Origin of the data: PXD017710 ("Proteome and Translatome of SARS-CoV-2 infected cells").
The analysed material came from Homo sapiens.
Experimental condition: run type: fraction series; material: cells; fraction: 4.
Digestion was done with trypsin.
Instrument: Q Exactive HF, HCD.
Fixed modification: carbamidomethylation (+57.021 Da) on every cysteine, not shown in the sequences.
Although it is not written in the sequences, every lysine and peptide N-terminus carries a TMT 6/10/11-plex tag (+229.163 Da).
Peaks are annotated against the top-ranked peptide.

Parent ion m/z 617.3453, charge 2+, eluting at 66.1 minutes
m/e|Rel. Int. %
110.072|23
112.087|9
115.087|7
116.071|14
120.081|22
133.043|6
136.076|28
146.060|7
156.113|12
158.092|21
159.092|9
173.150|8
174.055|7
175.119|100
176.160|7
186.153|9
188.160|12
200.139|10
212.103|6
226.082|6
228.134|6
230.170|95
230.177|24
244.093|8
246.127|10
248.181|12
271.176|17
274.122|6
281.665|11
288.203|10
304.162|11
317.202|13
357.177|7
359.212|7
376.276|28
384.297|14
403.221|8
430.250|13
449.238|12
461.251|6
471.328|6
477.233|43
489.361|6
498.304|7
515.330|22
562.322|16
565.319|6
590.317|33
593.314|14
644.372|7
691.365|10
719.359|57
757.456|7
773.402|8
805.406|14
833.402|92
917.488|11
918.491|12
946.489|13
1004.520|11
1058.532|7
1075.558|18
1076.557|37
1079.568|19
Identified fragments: 175.119 = y1 +R; 288.203 = y2 +L; 515.330 = y4 +NI; 644.372 = y5 +E; 757.456 = y6 +I; 917.488 = y7 +C; 317.202 = b1 +S; 477.233 = b2 +C; 590.317 = b3 +I; 719.359 = b4 +E; 833.402 = b5 +N; 946.489 = b6 +I; 158.092 = y1-NH3; 271.176 = y2-NH3; 498.304 = y4-NH3; 449.238 = a2; 562.322 = a3; 691.365 = a4; 805.406 = a5; 918.491 = a6; 200.139 = int(NI-CO); 226.082 = int(EN-H2O); 228.134 = int(NI); 244.093 = int(EN); 246.127 = int(CI-CO); 274.122 = int(CI); 357.177 = int(IEN); 112.087 = immonium R-NH3; 133.043 = immonium C(cam); 230.170 = intact tag
Call: SCIENILR (99%)
Formula: C49[13C]4H93N14[15N]O16S
Theoretical neutral mass: 1232.6750 Da
Share of listed intensity explained: 61%
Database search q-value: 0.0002
Source protein: Inositol-3-phosphate synthase 1 (ISYNA1, Q9NPH2)
Neutral mass: 1232.676 Da
Residues whose order the peaks leave open: none